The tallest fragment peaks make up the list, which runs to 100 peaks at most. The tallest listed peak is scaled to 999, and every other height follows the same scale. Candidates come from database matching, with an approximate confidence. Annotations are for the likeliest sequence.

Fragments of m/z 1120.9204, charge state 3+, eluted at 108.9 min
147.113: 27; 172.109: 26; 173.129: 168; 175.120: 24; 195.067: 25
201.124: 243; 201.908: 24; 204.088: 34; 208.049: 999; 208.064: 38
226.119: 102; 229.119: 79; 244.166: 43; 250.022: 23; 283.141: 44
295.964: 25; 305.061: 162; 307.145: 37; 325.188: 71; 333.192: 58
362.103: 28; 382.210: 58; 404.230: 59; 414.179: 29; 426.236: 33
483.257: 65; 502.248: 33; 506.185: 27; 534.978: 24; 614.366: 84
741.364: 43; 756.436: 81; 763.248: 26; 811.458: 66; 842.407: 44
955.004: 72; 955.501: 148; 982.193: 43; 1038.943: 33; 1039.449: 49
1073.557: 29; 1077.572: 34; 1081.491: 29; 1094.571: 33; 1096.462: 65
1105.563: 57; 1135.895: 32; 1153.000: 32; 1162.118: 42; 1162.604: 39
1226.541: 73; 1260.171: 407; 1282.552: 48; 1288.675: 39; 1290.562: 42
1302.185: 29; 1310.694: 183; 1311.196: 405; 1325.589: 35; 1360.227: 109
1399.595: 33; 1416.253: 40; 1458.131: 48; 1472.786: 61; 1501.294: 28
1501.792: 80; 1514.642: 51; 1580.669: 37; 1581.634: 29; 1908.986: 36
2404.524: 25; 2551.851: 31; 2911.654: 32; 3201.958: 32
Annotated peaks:
  147.113 y1 +K
  333.192 y2 +W
  404.230 y3 +A
  614.366 y5 +PL
  1077.572 y9
  1908.986 y17
  955.004 y17 2+
  1105.563 y20 2+ +SVD
  1162.118 y21 2+ +L
  1260.171 y23 2+ +PV
  1310.694 y24 2+ +T
  1360.227 y25 2+ +V
  1472.786 y27 2+ +PQ
  1501.294 y28 2+ +G
  229.119 b2 +DI
  741.364 b7
  842.407 b8 +T
  1302.185 y24-NH3 2+
  201.124 a2
  283.141 internal GPQ
  325.188 internal PQV
  382.210 internal GPQV
  414.179 internal MGPQ
  426.236 internal PQVT
  955.501 y17 2+ M+1
  1311.196 y24 2+ M+1
  1501.792 y28 2+ M+1
Match: DIMGPQVTPVLSVDTRPVGYSASVYNPLAWK [0.90]
Modifications: none
Molecular formula: C153H238N38O45S
Theoretical neutral mass: 3359.7224 Da
Share of listed intensity explained: 46%
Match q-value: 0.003
Protein: Epididymis-specific alpha-mannosidase (Man2b2, O54782)
Position in protein: 468-498

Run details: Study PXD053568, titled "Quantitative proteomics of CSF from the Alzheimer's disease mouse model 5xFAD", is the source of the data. The sample derives from Mus musculus. The study tests how amyloid pathology in the 5xFAD Alzheimer's disease mouse model changes the cerebrospinal fluid proteome, using an improved CSF collection method. CSF from 7-month-old 5xFAD mice and wild-type littermates (n = 5 each) was analysed by label-free LC-MS/MS with both data-dependent and data-independent acquisition. Conditions of this sample: material: cerebrospinal fluid. The peptides result from digestion with trypsin. Acquired on Q Exactive HF with HCD.